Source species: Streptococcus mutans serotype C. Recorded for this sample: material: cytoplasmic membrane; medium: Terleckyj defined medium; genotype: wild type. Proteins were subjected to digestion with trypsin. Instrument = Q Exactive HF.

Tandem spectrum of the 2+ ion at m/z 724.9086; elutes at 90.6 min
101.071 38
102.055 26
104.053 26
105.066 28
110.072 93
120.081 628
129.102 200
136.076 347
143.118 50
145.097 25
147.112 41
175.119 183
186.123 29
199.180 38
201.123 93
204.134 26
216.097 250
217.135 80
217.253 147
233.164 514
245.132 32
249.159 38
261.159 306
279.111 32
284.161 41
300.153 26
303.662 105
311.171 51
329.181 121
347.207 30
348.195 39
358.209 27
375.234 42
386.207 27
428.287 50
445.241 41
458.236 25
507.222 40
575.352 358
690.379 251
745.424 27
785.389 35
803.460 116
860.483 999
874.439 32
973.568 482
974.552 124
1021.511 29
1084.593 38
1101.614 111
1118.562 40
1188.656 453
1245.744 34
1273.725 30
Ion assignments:
| m/z | ion |
|---|---|
| 175.119 | y1 |
| 375.234 | y3 |
| 575.352 | y5 |
| 690.379 | y6 |
| 803.460 | y7 |
| 860.483 | y8 |
| 973.568 | y9 |
| 1101.614 | y10 |
| 1188.656 | y11 |
| 261.159 | b2 |
| 348.195 | b3 |
| 358.209 | y3-NH3 |
| 1084.593 | y10-NH3 |
| 458.236 | b4-H2O |
| 233.164 | a2 |
| 201.123 | int. LS |
| 216.097 | int. SQ |
| 311.171 | int. LSQ-H2O |
| 329.181 | int. LSQ |
| 101.071 | immonium Q |
| 120.081 | immonium F |
Candidate peptides:
  FLSQLGIDSLTVR (confident, 99%)
Mods: none; Formula: C65H109N17O20; Error: -0.6 ppm; Explained intensity: 72%; Bonds covered: 9 of 12; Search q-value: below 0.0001; Taxon: Streptococcus mutans; Residues whose order the peaks leave open: F1-L2, S9-L10, T11-V12